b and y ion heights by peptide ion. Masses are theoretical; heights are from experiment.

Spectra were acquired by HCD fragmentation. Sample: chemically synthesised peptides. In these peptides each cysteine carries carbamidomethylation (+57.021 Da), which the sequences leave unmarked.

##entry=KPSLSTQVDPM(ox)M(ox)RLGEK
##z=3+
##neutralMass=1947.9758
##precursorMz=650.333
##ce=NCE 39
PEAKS
147.113 [99] y1
157.097 [27] b3(2+)
226.155 [68] b2
276.155 [15] y2
313.187 [20] b3
333.177 [24] y3
426.271 [37] b4
446.261 [15] y4
497.246 [80] y8(2+)
513.303 [28] b5
602.362 [27] y5
614.351 [66] b6
742.409 [100] b7
749.397 [21] y6
841.478 [20] b8
896.433 [12] y7
956.505 [57] b9
993.486 [40] y8
1108.513 [15] y9
1207.581 [11] y10
//

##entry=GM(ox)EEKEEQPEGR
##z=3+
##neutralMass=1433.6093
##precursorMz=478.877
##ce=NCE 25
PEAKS
175.119 [3] y1
205.064 [22] b2
229.622 [33] y4(2+)
232.140 [10] y2
334.107 [5] b3
361.183 [5] y3
425.168 [8] b7(2+)
458.236 [100] y4
463.149 [3] b4
486.741 [6] y8(2+)
489.198 [7] b8(2+)
551.262 [10] y9(2+)
586.294 [9] y5
615.784 [53] y10(2+)
715.337 [3] y6
720.287 [4] b6
849.329 [15] b7
977.388 [8] b8
//

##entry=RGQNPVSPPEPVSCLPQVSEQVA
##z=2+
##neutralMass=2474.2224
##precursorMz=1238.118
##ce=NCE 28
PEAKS
189.123 [1] y2
214.130 [1] b2
317.182 [3] y3
342.188 [3] b3
446.225 [1] y4
456.231 [17] b4
533.257 [1] y5
629.831 [2] b12(2+)
632.325 [2] y6
652.353 [28] b6
673.347 [1] b13(2+)
739.385 [100] b7
753.362 [2] b14(2+)
760.384 [1] y7
809.904 [4] b15(2+)
836.437 [1] b8
857.436 [23] y8
858.430 [11] b16(2+)
922.460 [3] b17(2+)
970.520 [2] y9
971.994 [6] b18(2+)
1015.510 [1] b19(2+)
1062.533 [27] b10
1080.031 [1] b20(2+)
1130.551 [1] y10
1144.060 [1] b21(2+)
1159.585 [1] b11
1193.595 [3] b22(2+)
1217.583 [1] y11
1258.654 [10] b12
1345.686 [3] b13
1413.704 [3] y13
1505.717 [4] b14
1618.801 [24] b15
1639.800 [1] y15
1736.852 [11] y16
1823.884 [1] y17
1843.912 [1] b17
1942.980 [2] b18
//

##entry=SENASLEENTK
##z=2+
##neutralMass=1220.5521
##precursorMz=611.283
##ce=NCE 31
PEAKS
147.113 [13] y1
217.082 [57] b2
331.125 [37] b3
362.203 [11] y3
402.162 [12] b4
491.246 [22] y4
602.278 [11] b6
620.289 [35] y5
733.373 [36] y6
820.405 [100] y7
891.442 [30] y8
1005.485 [58] y9
//